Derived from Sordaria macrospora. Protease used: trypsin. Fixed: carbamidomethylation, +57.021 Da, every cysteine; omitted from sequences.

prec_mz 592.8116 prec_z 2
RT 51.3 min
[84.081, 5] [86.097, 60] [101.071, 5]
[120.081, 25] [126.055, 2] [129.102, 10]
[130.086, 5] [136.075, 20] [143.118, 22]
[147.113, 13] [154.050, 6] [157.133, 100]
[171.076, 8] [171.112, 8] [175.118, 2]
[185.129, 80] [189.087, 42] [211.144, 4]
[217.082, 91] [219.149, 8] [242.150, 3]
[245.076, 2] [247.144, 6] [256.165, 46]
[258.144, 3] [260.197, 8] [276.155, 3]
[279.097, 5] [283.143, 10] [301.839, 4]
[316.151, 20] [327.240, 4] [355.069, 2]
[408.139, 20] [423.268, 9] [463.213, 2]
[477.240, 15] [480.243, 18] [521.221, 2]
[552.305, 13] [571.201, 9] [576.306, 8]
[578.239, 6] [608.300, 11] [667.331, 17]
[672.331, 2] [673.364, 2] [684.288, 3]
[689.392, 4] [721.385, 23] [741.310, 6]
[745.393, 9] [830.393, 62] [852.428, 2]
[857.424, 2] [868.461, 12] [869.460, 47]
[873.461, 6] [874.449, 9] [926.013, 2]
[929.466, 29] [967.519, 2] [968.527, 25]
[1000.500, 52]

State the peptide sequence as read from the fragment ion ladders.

Given a precursor m/z of 592.8116 and a charge of 2+, the neutral mass equals 1183.609 Da.

Start at 19.018 (water plus a proton) and follow the y series from the C-terminus:
y1 147.113: +128.095 = K
y2 260.197: +113.084 = L/I
y4 552.305: +292.108 = a gap (could be E + Y, in either order)
y5 667.331: +115.026 = D
y6 830.393: +163.062 = Y
y7 929.466: +99.073 = V
y8 1000.500: +71.034 = A
Remaining mass between the last y ion and MH+: 184.12 = a gap (could be A + L/I, in either order)

b ladder (N-terminus first), start = proton (1.007):
b2 185.129: +184.122 = a gap (could be A + L/I, in either order)
b3 256.165: +71.036 = A

From these steps alone: [184.122 Da]AVYD[292.108 Da]LK. Read L as L or I.

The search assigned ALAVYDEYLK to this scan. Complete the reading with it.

The gap of 184.122 is AL, calculated 184.121.
The gap of 292.108 is EY, calculated 292.106.
The whole peptide comes to 1183.612 Da, against 1183.609 measured.

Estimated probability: 0.99
Peaks accounted for:
84.081	immonium K-NH3
86.097	immonium L/I
129.102	y1-H2O+
130.086	y1-NH3+
136.075	immonium Y
143.118	int(AV-CO)
147.113	y1+
157.133	a2+
171.112	int(AV)
185.129	b2+
217.082	int(DE-CO)
245.076	int(DE)
256.165	b3+
260.197	y2+
279.097	int(YD)
408.139	int(YDE)
521.221	int(DEYL)
552.305	y4+
571.201	int(YDEY)
667.331	y5+
830.393	y6+
929.466	y7+
1000.500	y8+